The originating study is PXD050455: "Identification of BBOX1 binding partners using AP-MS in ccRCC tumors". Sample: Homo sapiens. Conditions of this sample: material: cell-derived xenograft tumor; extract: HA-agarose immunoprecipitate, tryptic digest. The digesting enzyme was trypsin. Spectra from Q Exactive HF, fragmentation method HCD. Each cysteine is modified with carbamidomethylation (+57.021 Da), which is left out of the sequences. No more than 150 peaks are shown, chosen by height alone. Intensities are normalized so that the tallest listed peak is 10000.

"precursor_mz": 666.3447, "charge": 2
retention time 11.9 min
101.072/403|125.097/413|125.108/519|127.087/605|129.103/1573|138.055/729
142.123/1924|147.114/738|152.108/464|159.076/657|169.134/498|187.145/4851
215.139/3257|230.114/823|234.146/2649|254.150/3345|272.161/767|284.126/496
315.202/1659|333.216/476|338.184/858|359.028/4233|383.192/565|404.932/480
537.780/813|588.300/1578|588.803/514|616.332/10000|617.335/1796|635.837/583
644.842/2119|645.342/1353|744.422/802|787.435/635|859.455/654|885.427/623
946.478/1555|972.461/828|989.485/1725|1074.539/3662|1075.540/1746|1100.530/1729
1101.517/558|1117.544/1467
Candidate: LTGASDK[+43.0058]PGEVSK
Reliability: 80%
Other candidates: [+43.0058]-LTGASDKPGEVSK, probability 5%; something else, probability 15%
The site of the modification is ambiguous.
Protein match: Gamma-butyrobetaine dioxygenase (BBOX1, O75936); Protein positions: 152-164; Protein's organism: Homo sapiens
Interpreted peaks (top candidate):
147.114  y1
234.146  y2
333.216  y3
616.332  y6
787.435  y7
989.485  y9
1117.544  y11
215.139  b2
272.161  b3
129.103  y1-H2O
315.202  y3-H2O
885.427  y8-NH3
972.461  y9-NH3
1100.530  y11-NH3
254.150  b3-H2O
187.145  a2
159.076  internal TG
230.114  internal TGA
284.126  internal PGE
383.192  internal PGEV
617.335  y6 iso1